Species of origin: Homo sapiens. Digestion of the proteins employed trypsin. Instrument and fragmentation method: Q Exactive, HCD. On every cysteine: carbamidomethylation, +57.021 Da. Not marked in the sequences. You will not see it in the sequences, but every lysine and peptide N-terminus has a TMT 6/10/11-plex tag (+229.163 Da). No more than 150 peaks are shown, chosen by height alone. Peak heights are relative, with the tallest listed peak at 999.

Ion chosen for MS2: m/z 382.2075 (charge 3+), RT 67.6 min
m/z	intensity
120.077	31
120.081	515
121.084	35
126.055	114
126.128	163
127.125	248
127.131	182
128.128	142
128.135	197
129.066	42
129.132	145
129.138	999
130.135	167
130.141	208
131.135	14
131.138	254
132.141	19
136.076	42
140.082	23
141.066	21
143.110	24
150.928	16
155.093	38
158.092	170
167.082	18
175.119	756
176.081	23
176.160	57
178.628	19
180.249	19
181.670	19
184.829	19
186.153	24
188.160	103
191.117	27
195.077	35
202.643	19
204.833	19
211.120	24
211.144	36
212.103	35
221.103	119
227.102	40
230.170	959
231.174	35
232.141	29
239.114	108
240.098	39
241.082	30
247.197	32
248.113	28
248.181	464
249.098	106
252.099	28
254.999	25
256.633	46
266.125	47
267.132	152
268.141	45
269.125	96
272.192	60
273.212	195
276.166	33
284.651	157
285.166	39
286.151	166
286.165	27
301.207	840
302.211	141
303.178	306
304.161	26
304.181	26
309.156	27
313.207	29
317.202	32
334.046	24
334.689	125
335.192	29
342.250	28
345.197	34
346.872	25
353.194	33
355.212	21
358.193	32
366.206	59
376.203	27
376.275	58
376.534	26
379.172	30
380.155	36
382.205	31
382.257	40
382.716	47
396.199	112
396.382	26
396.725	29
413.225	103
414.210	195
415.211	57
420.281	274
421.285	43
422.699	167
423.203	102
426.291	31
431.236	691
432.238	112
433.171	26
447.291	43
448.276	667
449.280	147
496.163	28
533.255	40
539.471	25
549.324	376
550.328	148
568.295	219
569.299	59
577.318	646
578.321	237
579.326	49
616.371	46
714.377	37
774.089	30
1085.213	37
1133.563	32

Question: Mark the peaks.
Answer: 120.081 = imm(F), 121.084 = imm(F) iso1, 126.128 = reporter, 127.125 = reporter, 127.131 = reporter, 128.128 = reporter, 128.135 = reporter, 129.132 = reporter, 129.138 = reporter, 130.135 = reporter, 130.141 = reporter, 131.135 = reporter, 131.138 = reporter, 132.141 = reporter iso1, 158.092 = y1-NH3, 175.119 = y1, 230.170 = intact tag, 231.174 = intact tag iso1, 266.125 = int(HQ), 273.212 = a1, 284.651 = y4 2+, 285.166 = y2-H2O, 286.151 = y2-NH3, 301.207 = b1, 302.211 = b1 iso1, 303.178 = y2, 304.181 = y2 iso1, 376.203 = prec-H2O 3+, 382.205 = prec 3+, 413.225 = y3-H2O, 414.210 = y3-NH3, 415.211 = y3-NH3 iso1, 420.281 = a2, 421.285 = a2 iso1, 431.236 = y3, 432.238 = y3 iso1, 448.276 = b2, 449.280 = b2 iso1, 549.324 = a3, 550.328 = a3 iso1, 568.295 = y4, 569.299 = y4 iso1, 577.318 = b3, 578.321 = b3 iso1, 579.326 = b3 iso2, 714.377 = b4

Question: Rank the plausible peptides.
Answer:
  AFEHQQR - 0.99

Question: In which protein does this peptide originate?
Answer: ATP-binding cassette sub-family C member 2 (ABCC2, Q92887), residues 1175 to 1181.

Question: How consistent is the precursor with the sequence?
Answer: The m/z should be 382.2069 in theory, so the error is +1.6 ppm.

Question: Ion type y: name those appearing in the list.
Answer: y1, y2, y3 and y4.

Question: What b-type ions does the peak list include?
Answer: b1, b2, b3 and b4.